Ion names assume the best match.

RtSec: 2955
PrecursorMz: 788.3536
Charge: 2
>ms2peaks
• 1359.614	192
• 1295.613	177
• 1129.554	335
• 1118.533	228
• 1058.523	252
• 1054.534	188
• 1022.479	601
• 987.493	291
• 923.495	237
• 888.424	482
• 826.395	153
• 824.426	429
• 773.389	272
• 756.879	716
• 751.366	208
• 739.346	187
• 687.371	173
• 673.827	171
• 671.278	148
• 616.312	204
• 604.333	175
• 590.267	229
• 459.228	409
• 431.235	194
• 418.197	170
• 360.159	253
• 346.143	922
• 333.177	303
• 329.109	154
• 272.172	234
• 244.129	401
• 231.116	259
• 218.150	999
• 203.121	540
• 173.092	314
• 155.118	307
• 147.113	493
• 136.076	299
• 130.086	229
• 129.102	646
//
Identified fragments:
- 129.102: y1-H2O
- 130.086: y1-NH3
- 136.076: immonium Y
- 147.113: y1
- 173.092: b2
- 244.129: b3
- 1022.479: y10
Top hit: TAAYM[Oxidation]PFEGSVSN[Deamidated]GK (prob. 0.40)

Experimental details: The sample under study is from Ectocarpus siliculosus. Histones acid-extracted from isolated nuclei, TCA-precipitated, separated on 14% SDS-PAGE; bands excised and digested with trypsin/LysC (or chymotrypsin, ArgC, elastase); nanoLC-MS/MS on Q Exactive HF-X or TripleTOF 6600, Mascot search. The sample: strain: Ec32; material: histones from isolated nuclei; extract: acid-extracted histones, SDS-PAGE gel band, protease digest. Protein cleavage by trypsin. The spectra come from Q Exactive HF-X, and fragmentation was by HCD.